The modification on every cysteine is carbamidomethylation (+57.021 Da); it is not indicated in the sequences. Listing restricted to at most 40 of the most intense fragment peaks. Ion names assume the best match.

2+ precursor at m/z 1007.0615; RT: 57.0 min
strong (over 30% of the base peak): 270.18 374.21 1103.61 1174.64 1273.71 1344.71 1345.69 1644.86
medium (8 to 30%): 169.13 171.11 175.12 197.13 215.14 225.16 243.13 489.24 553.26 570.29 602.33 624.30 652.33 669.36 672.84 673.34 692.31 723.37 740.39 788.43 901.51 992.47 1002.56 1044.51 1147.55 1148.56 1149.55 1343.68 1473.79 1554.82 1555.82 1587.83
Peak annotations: y1+ at 175.12, y4+ at 374.21, y5+ at 489.24, y6+ at 602.33, y8+ at 788.43, y9+ at 901.51, y10+ at 1002.56, y11+ at 1103.61, y12+ at 1174.64, y13+ at 1273.71, y15+ at 1473.79, y16+ at 1587.83, y17+ at 1644.86, b2+ at 171.11, b3+ at 270.18, b7+ at 669.36, b8+ at 740.39, b7-NH3+ at 652.33, b8-NH3+ at 723.37, int(TL-H2O) at 197.13, int(TL) at 215.14
Peptide: VAVVGNEAVATTLSVIDAGAR
Confidence: 0.90
Formula: C86H149N25O30
Calculated monoisotopic mass: 2012.0902 Da
Mass error: +9.1 ppm
Matched intensity: 55%
Bonds covered: 16 of 20

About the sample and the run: The biological source of the sample is Frankia alni ACN14a. The sample: strain: ACN14a. Peptides were produced with trypsin as the protease. Analysis was carried out on Q Exactive.